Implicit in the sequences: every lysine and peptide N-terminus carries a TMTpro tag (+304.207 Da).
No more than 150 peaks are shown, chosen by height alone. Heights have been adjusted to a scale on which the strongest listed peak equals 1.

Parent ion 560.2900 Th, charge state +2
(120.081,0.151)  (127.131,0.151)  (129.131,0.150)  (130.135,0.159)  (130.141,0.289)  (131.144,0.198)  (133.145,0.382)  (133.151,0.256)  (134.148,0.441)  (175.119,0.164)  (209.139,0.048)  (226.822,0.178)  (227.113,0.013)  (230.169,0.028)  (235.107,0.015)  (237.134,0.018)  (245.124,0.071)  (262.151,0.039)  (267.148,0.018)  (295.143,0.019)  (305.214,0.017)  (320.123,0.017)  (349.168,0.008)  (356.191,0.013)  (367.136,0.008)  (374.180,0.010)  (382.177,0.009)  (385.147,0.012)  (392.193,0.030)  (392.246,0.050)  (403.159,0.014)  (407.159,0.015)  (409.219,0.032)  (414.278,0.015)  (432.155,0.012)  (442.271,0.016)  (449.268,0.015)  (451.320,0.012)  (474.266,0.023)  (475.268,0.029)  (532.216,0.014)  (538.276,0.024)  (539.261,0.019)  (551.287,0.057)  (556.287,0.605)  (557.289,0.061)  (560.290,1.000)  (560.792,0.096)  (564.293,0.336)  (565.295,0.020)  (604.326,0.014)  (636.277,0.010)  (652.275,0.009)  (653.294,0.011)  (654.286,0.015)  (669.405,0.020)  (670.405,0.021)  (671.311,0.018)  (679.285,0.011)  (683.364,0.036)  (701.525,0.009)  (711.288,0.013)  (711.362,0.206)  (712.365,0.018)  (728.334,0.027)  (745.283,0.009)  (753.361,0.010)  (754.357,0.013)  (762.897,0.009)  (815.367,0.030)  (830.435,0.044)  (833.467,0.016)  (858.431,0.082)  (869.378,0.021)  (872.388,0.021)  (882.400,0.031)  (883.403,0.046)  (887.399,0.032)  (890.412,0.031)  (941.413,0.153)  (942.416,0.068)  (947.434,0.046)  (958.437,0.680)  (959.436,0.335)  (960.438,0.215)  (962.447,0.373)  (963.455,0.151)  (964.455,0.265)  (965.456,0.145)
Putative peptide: SGDFFSR (very high, 99%)
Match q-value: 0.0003
Protein: DUF2799 domain-containing protein (Bd3567, Q6MHH7)
Position in protein: 91-97
Species: Bdellovibrio bacteriovorus
Neutral mass: 1118.565 Da
Matched peaks:
mz,ion
120.08,Imm-F
127.13,reporter
129.13,reporter
130.14,reporter
130.14,reporter
131.14,reporter
133.15,reporter
133.15,reporter
134.15,reporter
175.12,y1
235.11,int FS
245.12,y2-NH3
262.15,y2
267.15,int FF-CO
295.14,int FF
305.21,cleaved tag
320.12,int GDF
382.18,int FFS
392.19,y3-NH3
392.25,b1
409.22,y3
449.27,b2
538.28,y4-H2O
539.26,y4-NH3
551.29,precursor-H2O++
556.29,y4
557.29,y4 13C
560.29,precursor++
560.79,precursor++ 13C
564.29,b3
565.30,b3 13C
654.29,y5-NH3
671.31,y5
683.36,a4
711.36,b4
712.37,b4 13C
728.33,y6
830.44,a5
858.43,b5

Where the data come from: The sample analysed here came from Bdellovibrio bacteriovorus HD100. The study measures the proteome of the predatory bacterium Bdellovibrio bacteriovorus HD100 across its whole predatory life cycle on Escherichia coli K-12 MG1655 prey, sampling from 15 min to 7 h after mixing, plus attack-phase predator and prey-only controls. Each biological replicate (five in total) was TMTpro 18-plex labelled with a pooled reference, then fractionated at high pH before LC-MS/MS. The sample: strain: HD100 and K-12 MG1655; material: cell pellet; genotype: wild type; medium: Ca/HEPES buffer. Protein cleavage by trypsin. Tandem mass spectra were obtained on Orbitrap Fusion Lumos.